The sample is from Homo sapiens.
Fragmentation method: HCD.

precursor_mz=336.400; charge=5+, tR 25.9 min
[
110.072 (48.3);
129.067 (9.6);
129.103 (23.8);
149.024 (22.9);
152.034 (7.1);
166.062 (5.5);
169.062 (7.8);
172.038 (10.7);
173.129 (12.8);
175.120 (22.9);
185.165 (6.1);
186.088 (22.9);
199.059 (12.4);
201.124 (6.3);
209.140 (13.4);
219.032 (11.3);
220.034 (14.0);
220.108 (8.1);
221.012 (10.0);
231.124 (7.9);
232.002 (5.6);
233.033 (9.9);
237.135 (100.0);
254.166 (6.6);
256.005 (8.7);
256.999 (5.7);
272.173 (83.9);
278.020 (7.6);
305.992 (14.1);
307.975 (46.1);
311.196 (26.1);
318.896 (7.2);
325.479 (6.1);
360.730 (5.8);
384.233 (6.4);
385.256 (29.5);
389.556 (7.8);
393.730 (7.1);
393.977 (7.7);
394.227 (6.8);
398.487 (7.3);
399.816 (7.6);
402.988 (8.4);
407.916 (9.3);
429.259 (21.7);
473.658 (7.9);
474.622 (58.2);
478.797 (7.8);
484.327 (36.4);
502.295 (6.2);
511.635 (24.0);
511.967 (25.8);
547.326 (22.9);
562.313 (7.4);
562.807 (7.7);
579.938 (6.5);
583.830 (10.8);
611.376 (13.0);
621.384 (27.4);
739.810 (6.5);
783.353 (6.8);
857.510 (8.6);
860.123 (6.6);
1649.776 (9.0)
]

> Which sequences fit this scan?
AGQTVKHVHVHVLPR - high

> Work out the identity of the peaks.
{"110.072": "imm. H", "129.067": "b2+", "173.129": "int TV-CO", "175.120": "y1+", "186.088": "int GQ", "201.124": "int TV", "209.140": "int HV-CO", "237.135": "int HV", "272.173": "y2+", "311.196": "y5++", "360.730": "y6++", "385.256": "y3+", "407.916": "y10+++", "429.259": "y7++", "474.622": "y12+++", "478.797": "y8++", "484.327": "y4+", "547.326": "y9++", "611.376": "y10++", "621.384": "y5+", "857.510": "y7+"}